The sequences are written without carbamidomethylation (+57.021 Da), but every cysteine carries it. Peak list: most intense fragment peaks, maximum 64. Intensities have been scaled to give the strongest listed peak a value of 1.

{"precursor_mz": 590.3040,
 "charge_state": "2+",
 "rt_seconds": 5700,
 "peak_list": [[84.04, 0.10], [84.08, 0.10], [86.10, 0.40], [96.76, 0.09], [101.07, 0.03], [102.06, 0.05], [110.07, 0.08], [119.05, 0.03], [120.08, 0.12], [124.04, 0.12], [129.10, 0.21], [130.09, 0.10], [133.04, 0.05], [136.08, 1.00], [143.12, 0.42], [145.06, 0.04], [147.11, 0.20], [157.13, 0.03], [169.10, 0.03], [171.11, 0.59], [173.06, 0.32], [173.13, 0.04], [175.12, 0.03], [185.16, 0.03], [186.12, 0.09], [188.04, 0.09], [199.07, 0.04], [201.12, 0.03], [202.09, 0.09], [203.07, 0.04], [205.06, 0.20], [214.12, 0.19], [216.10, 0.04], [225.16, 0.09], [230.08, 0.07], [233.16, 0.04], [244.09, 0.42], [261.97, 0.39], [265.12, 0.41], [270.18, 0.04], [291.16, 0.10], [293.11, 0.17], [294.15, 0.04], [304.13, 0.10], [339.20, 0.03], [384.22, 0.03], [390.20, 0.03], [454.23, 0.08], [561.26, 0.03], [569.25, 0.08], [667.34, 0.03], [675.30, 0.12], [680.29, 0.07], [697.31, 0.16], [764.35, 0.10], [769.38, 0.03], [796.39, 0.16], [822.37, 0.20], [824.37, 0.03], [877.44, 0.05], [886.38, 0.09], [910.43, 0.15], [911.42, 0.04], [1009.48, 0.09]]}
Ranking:
1. VAVNVQDYSGK - near certain
Formula: C51H82N14O18
Precursor mass error: +0.3 ppm
Share of listed intensity explained: 45%
Bonds covered: 8 of 10
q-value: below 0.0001
Source protein: DUF2278 family protein (TRIADDRAFT_52868, B3RMN7)
Location: 55-65
Stretches of unproven order: V1-A2, S9-G10
Identified fragments:
84.04	imm. Q-NH3
84.08	imm. K-NH3
101.07	imm. Q
129.10	y1-H2O
130.09	y1-NH3
136.08	imm. Y
143.12	a2
147.11	y1
171.11	b2
186.12	y2-H2O
270.18	b3
291.16	y3
384.22	b4
454.23	y4
569.25	y5
680.29	y6-NH3
697.31	y6
796.39	y7
910.43	y8
1009.48	y9
Apparently also in the isolation window: DGALFNGNAGDK, charge 2, m/z 589.78; its peaks: b2 173.06, b3 244.09, y4 390.20, y6 561.26, y7 675.30, y8 822.37

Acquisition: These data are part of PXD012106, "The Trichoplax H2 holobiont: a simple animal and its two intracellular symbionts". Taxon: Trichoplax sp. H2. Conditions of this sample: material: whole animals. Digestion was done with trypsin. The peptide ions were fragmented by HCD; the mass spectrometer was Q Exactive.